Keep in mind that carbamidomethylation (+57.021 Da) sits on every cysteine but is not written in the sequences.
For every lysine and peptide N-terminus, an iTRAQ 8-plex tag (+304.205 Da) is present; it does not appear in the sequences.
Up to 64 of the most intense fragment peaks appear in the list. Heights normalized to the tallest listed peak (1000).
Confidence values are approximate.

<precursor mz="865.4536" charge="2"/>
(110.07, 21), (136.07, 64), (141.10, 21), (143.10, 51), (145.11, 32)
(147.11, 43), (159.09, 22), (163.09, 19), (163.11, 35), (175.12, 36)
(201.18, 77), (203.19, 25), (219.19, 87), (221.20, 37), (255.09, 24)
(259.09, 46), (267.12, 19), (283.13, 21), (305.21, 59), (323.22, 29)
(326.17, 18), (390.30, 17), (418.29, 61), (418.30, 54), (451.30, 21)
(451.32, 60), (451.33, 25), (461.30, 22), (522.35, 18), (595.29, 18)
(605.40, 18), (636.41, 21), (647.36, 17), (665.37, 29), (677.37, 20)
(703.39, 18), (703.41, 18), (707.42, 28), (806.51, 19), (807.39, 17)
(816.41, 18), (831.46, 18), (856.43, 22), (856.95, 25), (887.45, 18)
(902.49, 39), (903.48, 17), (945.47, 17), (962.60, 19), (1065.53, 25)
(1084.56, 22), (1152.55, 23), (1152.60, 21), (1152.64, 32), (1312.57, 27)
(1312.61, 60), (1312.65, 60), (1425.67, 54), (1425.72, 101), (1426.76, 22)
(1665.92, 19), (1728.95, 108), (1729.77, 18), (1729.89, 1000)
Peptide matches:
1. ICSYAQGMNLLR, probability 0.60
2. ICSYAQGMNLIR, probability 0.40
Observed mass: 1728.893 Da
Peak identities for the leading candidate: imm(Y) 136.07 | y1 175.12 | a1 390.30 | b1 418.30 | b3-H2O 647.36 | b3 665.37 | y6 703.39 | y7 831.46 | parent-NH3++ 856.95 | y8 902.49 | b7 1084.56 | y10 1152.60 | y11 1312.61 | b10-NH3 1425.67

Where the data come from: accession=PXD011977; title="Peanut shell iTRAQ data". The sample originates from Arachis hypogaea. Experimental condition: run type: fraction series; material: shell; extract: high-pH reversed-phase peptide fraction; itraq channels: mixed treatment conditions. Digested with trypsin. Measurements were performed with TripleTOF 5600 as the instrument.